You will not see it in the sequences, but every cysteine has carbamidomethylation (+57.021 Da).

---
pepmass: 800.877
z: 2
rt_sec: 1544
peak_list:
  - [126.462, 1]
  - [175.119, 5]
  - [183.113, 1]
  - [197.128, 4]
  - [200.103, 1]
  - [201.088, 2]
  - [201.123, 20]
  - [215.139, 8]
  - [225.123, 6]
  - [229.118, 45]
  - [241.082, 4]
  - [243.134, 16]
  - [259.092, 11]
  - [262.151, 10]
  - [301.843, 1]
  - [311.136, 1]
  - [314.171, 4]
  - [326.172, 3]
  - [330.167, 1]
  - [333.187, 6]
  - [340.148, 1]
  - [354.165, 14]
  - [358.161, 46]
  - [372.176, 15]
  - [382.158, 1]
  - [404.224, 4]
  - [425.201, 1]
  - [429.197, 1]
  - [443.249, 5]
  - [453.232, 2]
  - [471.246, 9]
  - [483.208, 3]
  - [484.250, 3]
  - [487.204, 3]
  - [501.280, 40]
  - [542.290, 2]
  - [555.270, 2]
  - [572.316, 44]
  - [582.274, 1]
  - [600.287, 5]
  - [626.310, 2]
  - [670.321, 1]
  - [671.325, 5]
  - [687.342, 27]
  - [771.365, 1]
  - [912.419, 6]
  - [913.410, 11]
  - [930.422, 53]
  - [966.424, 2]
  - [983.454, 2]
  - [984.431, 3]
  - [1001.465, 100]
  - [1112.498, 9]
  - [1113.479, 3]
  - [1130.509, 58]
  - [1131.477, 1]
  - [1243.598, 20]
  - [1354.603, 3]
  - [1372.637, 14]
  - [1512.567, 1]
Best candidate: VEELEAQDDAPAASR - high, 99%
Calculated mass: 1599.7376 Da; Cleavages seen: 12 of 14; Protein match: SGTA homodimerisation domain-containing protein (SMACR_03770, A0A8S8ZHQ7); Residues: 268-282; Taxon: Sordaria macrospora; Order not shown by the fragments: V1-E2, Q7-D8
Fragment ions: 175.12 -> y1; 262.15 -> y2; 333.19 -> y3; 404.22 -> y4; 501.28 -> y5; 572.32 -> y6; 687.34 -> y7; 930.42 -> y9; 1001.47 -> y10; 1130.51 -> y11; 1243.60 -> y12; 1372.64 -> y13; 229.12 -> b2; 358.16 -> b3; 471.25 -> b4; 600.29 -> b5; 671.33 -> b6; 484.25 -> y5-NH3; 670.32 -> y7-NH3; 912.42 -> y9-H2O; 913.41 -> y9-NH3; 983.45 -> y10-H2O; 984.43 -> y10-NH3; 1112.50 -> y11-H2O; 1113.48 -> y11-NH3; 340.15 -> b3-H2O; 453.23 -> b4-H2O; 582.27 -> b5-H2O; 201.12 -> a2; 330.17 -> a3; 443.25 -> a4; 200.10 -> AQ internal; 201.09 -> EA internal; 215.14 -> EL-CO internal; 225.12 -> EL-H2O internal; 241.08 -> EE-H2O internal; 243.13 -> EL internal; 259.09 -> EE internal; 314.17 -> LEA internal; 354.17 -> EEL-H2O internal; 372.18 -> EEL internal

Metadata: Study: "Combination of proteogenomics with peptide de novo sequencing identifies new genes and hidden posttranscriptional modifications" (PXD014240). This one is from Sordaria macrospora. The sample: strain: R19027 (wild type); genotype: wild type; genome: PRJNA391581; material: mycelium; time: 7 days; medium: BMM liquid medium; method: trypsin digestion, pH 8. Protein digestion was performed with trypsin.